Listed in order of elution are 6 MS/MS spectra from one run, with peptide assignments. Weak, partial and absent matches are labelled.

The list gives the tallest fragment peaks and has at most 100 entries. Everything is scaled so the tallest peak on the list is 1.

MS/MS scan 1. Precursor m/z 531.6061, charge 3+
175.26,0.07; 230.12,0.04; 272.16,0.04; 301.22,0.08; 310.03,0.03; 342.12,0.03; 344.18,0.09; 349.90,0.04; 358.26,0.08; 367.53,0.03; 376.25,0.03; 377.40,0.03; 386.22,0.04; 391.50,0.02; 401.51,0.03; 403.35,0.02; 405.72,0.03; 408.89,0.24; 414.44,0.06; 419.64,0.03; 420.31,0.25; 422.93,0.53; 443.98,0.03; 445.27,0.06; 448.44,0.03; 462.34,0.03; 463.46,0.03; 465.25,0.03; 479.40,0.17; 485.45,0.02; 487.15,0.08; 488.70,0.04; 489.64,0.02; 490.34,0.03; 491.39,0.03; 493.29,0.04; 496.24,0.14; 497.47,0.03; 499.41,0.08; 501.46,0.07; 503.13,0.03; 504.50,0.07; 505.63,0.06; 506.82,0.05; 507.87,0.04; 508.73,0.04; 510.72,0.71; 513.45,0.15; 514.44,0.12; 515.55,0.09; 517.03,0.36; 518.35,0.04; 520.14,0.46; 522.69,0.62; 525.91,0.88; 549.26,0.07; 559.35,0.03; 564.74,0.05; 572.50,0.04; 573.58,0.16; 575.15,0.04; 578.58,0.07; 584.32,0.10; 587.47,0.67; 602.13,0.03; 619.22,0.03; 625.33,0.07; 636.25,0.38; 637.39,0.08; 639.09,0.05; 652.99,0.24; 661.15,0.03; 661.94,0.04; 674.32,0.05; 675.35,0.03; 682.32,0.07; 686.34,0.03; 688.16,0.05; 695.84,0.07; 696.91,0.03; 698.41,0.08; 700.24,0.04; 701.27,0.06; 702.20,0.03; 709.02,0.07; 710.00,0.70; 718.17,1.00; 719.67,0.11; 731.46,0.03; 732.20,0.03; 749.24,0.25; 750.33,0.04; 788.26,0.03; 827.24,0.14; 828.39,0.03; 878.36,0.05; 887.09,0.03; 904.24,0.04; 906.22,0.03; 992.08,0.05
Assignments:
mz,ion
420.31,y3 +MNR
549.26,y4 +E
636.25,y5 +S
749.24,y6 +I
878.36,y7 +E
344.18,b1 +(tmt)-N
445.27,b2 +T
301.22,b3++ +R
422.93,b5++ +NE
479.40,b6++ +I
522.69,b7++ +S
587.47,b8++ +E
652.99,b9++ +M
710.00,b10++ +N
584.32,b3-NH3
525.91,precursor-H2O+++
637.39,y5 iso1
750.33,y6 iso1
Possible identities:
1. (tmt)-NTRNEISEMNR - secure
Molecular formula: C60[13C]4H110N21[15N]O23S
Share of listed intensity explained: 44%
Bond coverage: 10 of 10

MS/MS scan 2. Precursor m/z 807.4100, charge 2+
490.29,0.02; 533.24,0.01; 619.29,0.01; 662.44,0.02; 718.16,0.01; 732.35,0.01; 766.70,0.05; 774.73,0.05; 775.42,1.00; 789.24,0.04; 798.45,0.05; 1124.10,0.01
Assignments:
mz,ion
490.29,y2 +NK(tmt)
619.29,y3 +E
533.24,b3 +(tmt)-SSE
798.45,precursor-H2O++
Possible identities:
1. (tmt)-SSEEM(ox)SVENK(tmt) - probable
Molecular formula: C60[13C]8H114N14[15N]2O26S
Share of listed intensity explained: 7%
Bond coverage: 3 of 9

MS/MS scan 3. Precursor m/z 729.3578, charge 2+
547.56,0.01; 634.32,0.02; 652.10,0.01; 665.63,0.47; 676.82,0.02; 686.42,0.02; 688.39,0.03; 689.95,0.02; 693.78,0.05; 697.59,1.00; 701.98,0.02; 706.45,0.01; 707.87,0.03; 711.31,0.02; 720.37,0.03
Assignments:
mz,ion
720.37,precursor-H2O++
Possible identities:
1. (tmt)-GFLSGPM(ox)GSGM(ox)R - uncertain

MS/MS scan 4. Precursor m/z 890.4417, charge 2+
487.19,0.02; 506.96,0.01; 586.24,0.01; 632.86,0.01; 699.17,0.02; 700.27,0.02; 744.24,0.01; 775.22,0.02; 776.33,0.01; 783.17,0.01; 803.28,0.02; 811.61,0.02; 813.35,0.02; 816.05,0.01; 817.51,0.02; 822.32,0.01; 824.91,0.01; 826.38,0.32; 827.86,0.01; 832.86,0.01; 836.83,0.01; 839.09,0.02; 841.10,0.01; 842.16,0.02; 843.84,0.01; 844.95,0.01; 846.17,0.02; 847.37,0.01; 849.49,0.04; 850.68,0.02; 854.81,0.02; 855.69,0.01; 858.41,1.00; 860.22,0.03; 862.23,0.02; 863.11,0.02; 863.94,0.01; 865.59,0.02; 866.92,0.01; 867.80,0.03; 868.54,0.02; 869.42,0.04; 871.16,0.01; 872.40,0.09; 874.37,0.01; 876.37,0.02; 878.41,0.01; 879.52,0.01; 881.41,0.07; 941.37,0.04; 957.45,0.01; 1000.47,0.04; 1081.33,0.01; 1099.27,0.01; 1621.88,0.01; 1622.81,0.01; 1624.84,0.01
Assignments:
mz,ion
839.09,y7
941.37,b7
881.41,precursor-H2O++
Possible identities:
1. (tmt)-AGEVINQPM(ox)M(ox)MAAR - outside chance
2. (tmt)-AGEVINQPMM(ox)M(ox)AAR - outside chance
3. (tmt)-AGEVINQPM(ox)MM(ox)AAR - outside chance
Too few site-determining ions to place the modification firmly.

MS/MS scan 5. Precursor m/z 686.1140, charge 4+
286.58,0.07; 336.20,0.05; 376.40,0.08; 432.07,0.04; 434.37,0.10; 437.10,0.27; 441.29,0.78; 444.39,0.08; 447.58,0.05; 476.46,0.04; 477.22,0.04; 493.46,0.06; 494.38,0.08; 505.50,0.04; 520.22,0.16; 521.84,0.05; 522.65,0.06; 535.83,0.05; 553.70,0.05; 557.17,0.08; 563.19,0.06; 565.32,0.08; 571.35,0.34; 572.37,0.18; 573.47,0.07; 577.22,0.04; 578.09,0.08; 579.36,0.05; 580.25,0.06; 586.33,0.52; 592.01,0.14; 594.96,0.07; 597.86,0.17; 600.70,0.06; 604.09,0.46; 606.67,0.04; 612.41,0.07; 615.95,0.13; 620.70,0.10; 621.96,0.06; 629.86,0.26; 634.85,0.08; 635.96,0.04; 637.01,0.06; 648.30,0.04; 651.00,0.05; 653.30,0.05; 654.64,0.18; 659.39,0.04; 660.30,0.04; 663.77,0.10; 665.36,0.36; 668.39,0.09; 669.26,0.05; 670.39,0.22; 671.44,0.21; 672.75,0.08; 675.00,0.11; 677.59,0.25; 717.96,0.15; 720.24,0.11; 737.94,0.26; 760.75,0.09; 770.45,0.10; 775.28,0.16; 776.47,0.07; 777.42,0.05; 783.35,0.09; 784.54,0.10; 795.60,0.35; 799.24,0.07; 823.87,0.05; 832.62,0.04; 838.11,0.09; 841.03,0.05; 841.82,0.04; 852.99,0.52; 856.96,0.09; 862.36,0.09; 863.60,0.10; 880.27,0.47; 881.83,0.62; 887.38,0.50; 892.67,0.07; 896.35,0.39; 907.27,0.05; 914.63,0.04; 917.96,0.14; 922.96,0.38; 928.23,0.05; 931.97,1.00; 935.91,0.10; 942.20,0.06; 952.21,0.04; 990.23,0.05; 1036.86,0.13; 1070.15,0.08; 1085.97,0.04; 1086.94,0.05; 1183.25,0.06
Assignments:
mz,ion
434.37,y3 +C(cam)VR
571.35,y4 +H
670.39,y5 +V
783.35,y6 +L
880.27,y7 +P
634.85,y11++
935.91,y17++
437.10,b4++
896.35,b13++
931.97,b14++ +A
1036.86,b16++ +PL
770.45,b18+++ +VH
586.33,y16+++ or b7++
Possible identities:
1. (tmt)-IK(tmt)GDIGQSTDDDSAPLVHC(cam)VR - secure
Molecular formula: C110[13C]8H195N31[15N]2O39S
Share of listed intensity explained: 27%
Bond coverage: 8 of 20

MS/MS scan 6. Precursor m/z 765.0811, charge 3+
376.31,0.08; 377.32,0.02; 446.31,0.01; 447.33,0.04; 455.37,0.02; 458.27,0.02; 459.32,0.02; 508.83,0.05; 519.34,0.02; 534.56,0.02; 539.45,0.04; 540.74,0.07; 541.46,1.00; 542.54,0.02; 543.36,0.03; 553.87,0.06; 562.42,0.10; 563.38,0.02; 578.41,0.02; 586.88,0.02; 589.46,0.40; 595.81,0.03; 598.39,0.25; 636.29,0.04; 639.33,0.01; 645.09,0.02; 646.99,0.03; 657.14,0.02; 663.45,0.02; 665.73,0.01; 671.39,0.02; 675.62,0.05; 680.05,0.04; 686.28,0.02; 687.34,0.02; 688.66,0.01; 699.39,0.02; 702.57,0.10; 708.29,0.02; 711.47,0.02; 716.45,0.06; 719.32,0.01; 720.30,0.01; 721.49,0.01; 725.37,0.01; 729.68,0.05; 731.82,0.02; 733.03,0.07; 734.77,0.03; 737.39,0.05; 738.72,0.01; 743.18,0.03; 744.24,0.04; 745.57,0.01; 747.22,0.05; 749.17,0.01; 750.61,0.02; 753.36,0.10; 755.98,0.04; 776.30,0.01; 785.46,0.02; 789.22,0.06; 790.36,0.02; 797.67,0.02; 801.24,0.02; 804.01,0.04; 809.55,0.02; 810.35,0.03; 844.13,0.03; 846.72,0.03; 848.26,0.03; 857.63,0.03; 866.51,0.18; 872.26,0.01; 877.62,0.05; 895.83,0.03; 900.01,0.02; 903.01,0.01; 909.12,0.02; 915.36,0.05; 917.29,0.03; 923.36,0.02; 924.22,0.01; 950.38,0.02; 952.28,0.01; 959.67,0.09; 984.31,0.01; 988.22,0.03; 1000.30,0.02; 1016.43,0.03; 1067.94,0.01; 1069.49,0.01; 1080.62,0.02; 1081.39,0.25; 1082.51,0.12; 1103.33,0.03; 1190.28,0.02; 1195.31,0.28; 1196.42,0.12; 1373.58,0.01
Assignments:
mz,ion
376.31,y1 +K(tmt)
447.33,y2 +A
562.42,y3 +D
675.62,y4 +L
716.45,b5
508.83,b8++ +QAT
753.36,b12++
866.51,b14++ +NL
699.39,b5-NH3
959.67,b16++ or y16-H2O++
377.32,y1 iso1
563.38,y3 iso1
Possible identities:
1. (tmt)-QTSGLQATSSWQNLDAK(tmt) - probable
Molecular formula: C93[13C]8H163N25[15N]2O33
Share of listed intensity explained: 15%
Bond coverage: 7 of 16

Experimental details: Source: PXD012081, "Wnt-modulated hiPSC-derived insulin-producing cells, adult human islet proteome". The sample originates from Homo sapiens. Conditions of this sample: run type: fraction series; material: hiPSC-derived pancreatic endocrine cells and adult pancreatic islets (mixed in TMT pool); extract: basic pH reversed-phase peptide fraction. The digest was prepared with trypsin. The spectra come from Orbitrap Fusion, and fragmentation was by CID. Expect fragment mass errors of up to 0.5 m/z.